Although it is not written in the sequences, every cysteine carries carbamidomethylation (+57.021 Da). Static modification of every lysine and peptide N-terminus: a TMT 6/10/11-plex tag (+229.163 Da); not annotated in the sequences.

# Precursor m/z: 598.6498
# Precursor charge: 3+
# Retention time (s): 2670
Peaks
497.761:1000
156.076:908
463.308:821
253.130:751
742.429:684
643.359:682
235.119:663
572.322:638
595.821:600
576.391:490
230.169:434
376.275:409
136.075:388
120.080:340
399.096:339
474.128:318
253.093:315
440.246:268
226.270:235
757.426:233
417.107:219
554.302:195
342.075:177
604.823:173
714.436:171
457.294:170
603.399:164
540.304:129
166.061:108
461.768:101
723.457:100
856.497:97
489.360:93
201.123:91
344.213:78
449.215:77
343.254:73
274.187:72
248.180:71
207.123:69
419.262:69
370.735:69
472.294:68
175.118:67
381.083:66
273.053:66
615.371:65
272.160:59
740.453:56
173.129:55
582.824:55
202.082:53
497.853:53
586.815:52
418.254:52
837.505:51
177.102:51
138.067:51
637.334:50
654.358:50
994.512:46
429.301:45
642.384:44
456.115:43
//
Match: NLDAVHDITVAYPH [99%]
PTMs: only the fixed ones | Bond coverage: 12 of 13 | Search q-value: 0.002 | Source protein: Lysocardiolipin acyltransferase 1 (LCLAT1, Q6UWP7) | Taxon: Homo sapiens | Precursor neutral mass: 1792.928 Da | Cleavage: one end was not made by the enzyme
Labelled peaks:
136.08 → imm. Y
138.07 → y1-H2O
156.08 → y1
173.13 → int TV-CO
201.12 → int TV
230.17 → tag ion
235.12 → y2-H2O
253.09 → int HD
253.13 → y2
272.16 → int TVA
344.21 → b1
429.30 → a2
440.25 → b6²⁺
457.29 → b2
497.76 → b7²⁺
554.30 → b8²⁺
572.32 → b3
595.82 → b9-H2O²⁺
604.82 → b9²⁺
643.36 → b4
654.36 → b10²⁺
714.44 → a5
742.43 → b5
994.51 → b7

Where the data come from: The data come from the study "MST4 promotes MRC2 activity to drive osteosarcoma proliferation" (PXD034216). The sample comes from Homo sapiens. Sample conditions: strain: SaOS-2; material: osteosarcoma cells; tmt mix: MST4 overexpression and empty vector control, three replicates each. The digestion used trypsin. Spectra were recorded on Orbitrap Fusion using HCD fragmentation.